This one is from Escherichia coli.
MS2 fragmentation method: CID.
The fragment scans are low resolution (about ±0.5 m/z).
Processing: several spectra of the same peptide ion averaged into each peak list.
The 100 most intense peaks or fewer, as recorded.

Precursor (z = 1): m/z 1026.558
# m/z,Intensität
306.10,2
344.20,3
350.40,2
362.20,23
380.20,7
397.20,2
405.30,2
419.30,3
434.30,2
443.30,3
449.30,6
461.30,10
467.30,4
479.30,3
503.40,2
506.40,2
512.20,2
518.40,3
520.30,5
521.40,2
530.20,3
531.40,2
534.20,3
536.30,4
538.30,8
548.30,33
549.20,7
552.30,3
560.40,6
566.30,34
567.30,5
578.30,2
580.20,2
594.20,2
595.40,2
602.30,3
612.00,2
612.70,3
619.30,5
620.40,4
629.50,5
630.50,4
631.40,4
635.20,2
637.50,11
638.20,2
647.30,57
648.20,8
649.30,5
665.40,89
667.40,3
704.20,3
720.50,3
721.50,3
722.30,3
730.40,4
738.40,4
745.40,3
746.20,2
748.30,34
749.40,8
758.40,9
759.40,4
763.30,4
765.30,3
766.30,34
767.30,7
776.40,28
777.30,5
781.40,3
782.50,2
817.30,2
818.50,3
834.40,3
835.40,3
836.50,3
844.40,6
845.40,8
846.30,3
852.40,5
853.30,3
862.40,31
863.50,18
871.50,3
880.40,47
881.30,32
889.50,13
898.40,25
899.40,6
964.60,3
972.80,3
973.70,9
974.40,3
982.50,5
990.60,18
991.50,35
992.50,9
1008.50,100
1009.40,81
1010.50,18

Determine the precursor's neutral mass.
The neutral mass is 1025.551 Da, from (m/z − 1.00728) × 1.

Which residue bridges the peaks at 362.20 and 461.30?
The residue mass of valine (V) is 99.07, which matches the gap of 99.10.

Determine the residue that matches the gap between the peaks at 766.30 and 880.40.
A gap of 114.10 fits asparagine (N), residue mass 114.04.

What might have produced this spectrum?
#1 HLESVVTNK: 0.99

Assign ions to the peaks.
* 1008.50 = parent-18
* 665.40 = b6
* 647.30 = b6-18 or y6
* 880.40 = b8
* 766.30 = b7
* 748.30 = b7-18
* 566.30 = b5
* 548.30 = b5-18
* 881.30 = b8 isotope
* 862.40 = b8-18
* 776.40 = y7
* 362.20 = y3
* 863.50 = b8-18 isotope
* 889.50 = y8
* 637.50 = a6
* 461.30 = y4
* 758.40 = y7-18
* 749.40 = b7-18 isotope
* 549.20 = b5-18 isotope
* 767.30 = b7 isotope
* 777.30 = y7 isotope
* 567.30 = b5 isotope
* 759.40 = y7-18 isotope

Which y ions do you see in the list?
y3, y4, y7 and y8.

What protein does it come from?
UPF0325 protein YaeH (yaeH, P62768), residues 106 to 114.

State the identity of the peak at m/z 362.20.
m/z 362.20 represents y3, namely the last 3 residues (TNK), charge 1+.

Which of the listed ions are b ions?
b5, b6, b7 and b8.